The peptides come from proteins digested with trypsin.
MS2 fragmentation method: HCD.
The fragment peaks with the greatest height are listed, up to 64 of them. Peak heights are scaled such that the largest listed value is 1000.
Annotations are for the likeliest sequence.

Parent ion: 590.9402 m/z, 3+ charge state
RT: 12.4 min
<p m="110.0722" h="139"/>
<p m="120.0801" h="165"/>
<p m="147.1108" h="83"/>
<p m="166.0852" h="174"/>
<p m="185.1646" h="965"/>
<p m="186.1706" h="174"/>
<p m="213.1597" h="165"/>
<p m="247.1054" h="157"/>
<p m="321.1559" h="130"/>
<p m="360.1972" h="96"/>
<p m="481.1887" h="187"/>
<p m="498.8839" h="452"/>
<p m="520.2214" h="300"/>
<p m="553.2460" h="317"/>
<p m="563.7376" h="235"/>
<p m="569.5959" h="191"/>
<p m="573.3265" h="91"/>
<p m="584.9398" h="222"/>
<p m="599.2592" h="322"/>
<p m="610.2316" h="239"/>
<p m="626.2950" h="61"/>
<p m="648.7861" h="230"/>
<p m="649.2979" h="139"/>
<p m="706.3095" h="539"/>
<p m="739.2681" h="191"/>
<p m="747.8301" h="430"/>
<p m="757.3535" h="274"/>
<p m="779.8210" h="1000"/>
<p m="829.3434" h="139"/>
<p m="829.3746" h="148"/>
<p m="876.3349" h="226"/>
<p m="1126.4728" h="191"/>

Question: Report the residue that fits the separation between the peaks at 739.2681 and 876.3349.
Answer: With a residue mass of 137.0589, histidine (H) matches the gap of 137.0668.

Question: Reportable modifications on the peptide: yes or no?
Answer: Yes. Present: oxidation on M3, carbamidomethylation on C12 and propionamide on C13.

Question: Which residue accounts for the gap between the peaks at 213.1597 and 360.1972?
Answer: Taking the difference yields 147.0375, in agreement with methionine (M) with oxidation, residue mass 147.0354.

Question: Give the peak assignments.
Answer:
| m/z | ion |
|---|---|
| 147.11 | y1 |
| 321.16 | y2 |
| 481.19 | y3 |
| 610.23 | y4 |
| 739.27 | y5 |
| 876.33 | y6 |
| 1126.47 | y8 |
| 563.74 | y8^2+ |
| 599.26 | y9^2+ |
| 648.79 | y10^2+ |
| 706.31 | y11^2+ |
| 779.82 | y12^2+ |
| 520.22 | y12^3+ |
| 829.37 | y13^2+ |
| 213.16 | b2 |
| 360.20 | b3 |
| 747.83 | y12-CH4SO^2+ |
| 185.16 | a2 |
| 584.94 | precursor-H2O^3+ |
| 110.07 | immonium H |

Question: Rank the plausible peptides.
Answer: LVM(+15.99)DVAHIHEEC(+57.02)C(+71.04)K - fairly high, 90%